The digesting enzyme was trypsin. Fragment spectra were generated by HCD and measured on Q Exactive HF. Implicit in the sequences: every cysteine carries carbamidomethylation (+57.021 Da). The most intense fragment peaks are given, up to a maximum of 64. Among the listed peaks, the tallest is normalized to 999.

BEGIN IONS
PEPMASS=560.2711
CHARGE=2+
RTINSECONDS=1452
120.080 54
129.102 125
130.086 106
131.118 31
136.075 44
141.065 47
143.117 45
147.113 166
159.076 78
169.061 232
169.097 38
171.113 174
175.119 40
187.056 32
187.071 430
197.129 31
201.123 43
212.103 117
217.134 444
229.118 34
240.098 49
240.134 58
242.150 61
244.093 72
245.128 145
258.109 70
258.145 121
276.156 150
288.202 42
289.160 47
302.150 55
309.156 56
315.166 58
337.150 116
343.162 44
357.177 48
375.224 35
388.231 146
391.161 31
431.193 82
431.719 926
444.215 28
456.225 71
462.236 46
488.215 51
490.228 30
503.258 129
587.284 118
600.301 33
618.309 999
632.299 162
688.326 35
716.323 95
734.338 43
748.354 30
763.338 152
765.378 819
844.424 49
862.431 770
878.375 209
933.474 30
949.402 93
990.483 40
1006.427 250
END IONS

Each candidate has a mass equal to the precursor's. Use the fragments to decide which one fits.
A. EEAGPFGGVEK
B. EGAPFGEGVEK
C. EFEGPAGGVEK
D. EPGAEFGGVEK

Final answer: B, EGAPFGEGVEK.

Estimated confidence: near certain, 99%
Peaks accounted for:
  618.309 y(6)
  431.719 y(8)++
  765.378 y(7)
  862.431 y(8)
  217.134 int. PF-CO
  187.071 b(2)
  169.061 b(2)-H2O
  147.113 y(1)
  276.156 y(2)
  245.128 int. PF
  129.102 y(1)-H2O
  258.145 y(2)-H2O
  587.284 int. PFGEGV
  337.150 b(4)-H2O
  130.086 y(1)-NH3
  431.193 int. PFGE
  159.076 a(2)
  244.093 int. GEG
  258.109 b(3)
  302.150 int. PFG
  120.080 immonium F
  488.215 int. PFGEG
  240.098 b(3)-H2O
  844.424 y(8)-H2O
  343.162 int. GEGV
  201.123 int. VE-CO
  990.483 y(10)
  169.097 int. AP
  375.224 y(3)
  229.118 int. VE
  600.301 y(6)-H2O
  391.161 int. FGEG
  748.354 y(7)-NH3
  933.474 y(9)